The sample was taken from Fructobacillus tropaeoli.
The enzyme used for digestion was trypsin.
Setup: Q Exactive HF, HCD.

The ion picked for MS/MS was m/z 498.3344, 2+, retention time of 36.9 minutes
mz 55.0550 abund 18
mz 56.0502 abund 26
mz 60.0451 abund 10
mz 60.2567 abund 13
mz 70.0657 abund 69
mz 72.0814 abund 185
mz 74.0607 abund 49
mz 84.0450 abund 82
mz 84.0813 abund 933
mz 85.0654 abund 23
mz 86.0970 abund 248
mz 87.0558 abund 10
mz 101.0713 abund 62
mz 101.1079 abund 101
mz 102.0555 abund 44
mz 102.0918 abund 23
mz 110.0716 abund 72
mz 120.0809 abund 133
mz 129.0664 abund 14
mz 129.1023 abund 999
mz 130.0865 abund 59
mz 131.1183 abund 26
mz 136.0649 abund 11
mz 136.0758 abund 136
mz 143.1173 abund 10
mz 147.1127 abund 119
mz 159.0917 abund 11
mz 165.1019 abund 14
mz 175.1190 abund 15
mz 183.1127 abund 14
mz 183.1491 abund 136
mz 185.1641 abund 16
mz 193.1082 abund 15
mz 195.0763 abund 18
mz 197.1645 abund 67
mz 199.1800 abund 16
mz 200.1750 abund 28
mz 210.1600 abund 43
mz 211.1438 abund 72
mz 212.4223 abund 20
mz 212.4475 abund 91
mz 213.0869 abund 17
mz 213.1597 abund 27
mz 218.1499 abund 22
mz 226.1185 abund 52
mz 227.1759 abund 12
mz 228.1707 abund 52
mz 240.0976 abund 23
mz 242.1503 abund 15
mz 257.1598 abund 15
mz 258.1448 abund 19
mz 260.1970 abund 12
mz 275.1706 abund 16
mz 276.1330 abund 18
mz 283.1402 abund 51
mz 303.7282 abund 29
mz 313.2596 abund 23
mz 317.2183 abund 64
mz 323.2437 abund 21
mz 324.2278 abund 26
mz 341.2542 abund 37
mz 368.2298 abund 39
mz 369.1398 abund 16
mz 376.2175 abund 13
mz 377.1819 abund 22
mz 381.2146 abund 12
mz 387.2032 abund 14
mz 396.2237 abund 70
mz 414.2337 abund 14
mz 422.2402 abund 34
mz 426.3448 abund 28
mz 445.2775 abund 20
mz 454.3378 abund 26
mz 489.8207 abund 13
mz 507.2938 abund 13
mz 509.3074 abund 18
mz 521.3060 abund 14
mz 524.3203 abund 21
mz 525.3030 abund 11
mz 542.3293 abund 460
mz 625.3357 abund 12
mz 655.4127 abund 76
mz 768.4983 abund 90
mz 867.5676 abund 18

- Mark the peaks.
  m/z 70.0657: imm. P
m/z 72.0814: imm. V
m/z 84.0450: imm. Q-NH3
m/z 84.0813: imm. K-NH3
m/z 86.0970: imm. L/I
m/z 101.0713: imm. Q
m/z 101.1079: a1
m/z 129.1023: y1-H2O
m/z 130.0865: y1-NH3
m/z 147.1127: y1
m/z 200.1750: a2
m/z 210.1600: b2-H2O
m/z 211.1438: b2-NH3
m/z 228.1707: b2
m/z 260.1970: y2
m/z 283.1402: int PQG
m/z 313.2596: a3
m/z 317.2183: y3
m/z 323.2437: b3-H2O
m/z 324.2278: b3-NH3
m/z 341.2542: b3
m/z 396.2237: int IPQG
m/z 426.3448: a4
m/z 445.2775: y4
m/z 454.3378: b4
m/z 489.8207: p-NH3++
m/z 525.3030: y5-NH3
m/z 542.3293: y5
m/z 655.4127: y6
m/z 768.4983: y7
m/z 867.5676: y8

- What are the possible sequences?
  KVIIPQGLK (99%)

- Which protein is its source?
  Glutamine-binding protein/glutamine transport system permease (FTRO_0060550, A0A3F3HFX7), residues 401 to 409.

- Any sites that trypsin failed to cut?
  1 missed, following K1.

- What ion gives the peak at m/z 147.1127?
  m/z 147.1127 is labelled y1, which refers to the last residue (K), charge 1+.

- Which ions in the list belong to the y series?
  y1, y2, y3, y4, y5, y6, y7 and y8.